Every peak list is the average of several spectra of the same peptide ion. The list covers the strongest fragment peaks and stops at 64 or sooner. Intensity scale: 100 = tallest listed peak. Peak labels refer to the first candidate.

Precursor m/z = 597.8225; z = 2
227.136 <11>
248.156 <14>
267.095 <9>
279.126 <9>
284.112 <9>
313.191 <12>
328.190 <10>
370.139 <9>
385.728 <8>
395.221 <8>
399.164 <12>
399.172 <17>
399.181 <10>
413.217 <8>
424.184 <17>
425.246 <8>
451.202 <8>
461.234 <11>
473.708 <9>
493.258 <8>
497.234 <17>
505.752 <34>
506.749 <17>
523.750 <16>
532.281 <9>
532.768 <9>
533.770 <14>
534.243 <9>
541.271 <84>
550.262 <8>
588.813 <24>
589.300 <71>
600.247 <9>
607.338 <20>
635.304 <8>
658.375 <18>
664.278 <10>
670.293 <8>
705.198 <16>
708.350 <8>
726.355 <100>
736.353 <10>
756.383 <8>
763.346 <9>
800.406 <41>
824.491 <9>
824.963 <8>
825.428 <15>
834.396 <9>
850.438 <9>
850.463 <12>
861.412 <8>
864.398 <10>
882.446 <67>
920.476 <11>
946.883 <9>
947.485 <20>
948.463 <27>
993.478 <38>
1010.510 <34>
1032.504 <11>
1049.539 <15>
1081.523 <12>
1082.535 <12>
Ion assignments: {"248.156": "y2", "395.221": "y3", "532.281": "y4", "589.300": "y5", "726.355": "y6", "825.428": "y7", "413.217": "y7++", "882.446": "y8", "1010.510": "y9", "505.752": "y9++", "1081.523": "y10", "541.271": "y10++", "313.191": "b3", "800.406": "b8", "947.485": "b9", "708.350": "y6-H2O", "993.478": "y9-NH3", "497.234": "y9-NH3++", "532.768": "y10-NH3++", "588.813": "p-H2O++", "1082.535": "y10 iso1"}
Candidate: IAQGVHGHFTK
Reliability: 99%
Other candidates: -
Modifications: none | Chemical formula: C54H83N17O14 | Matched intensity: 57% | Order not shown by the fragments: T10-K11

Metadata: Organism: Zea mays. Fragmented by CID.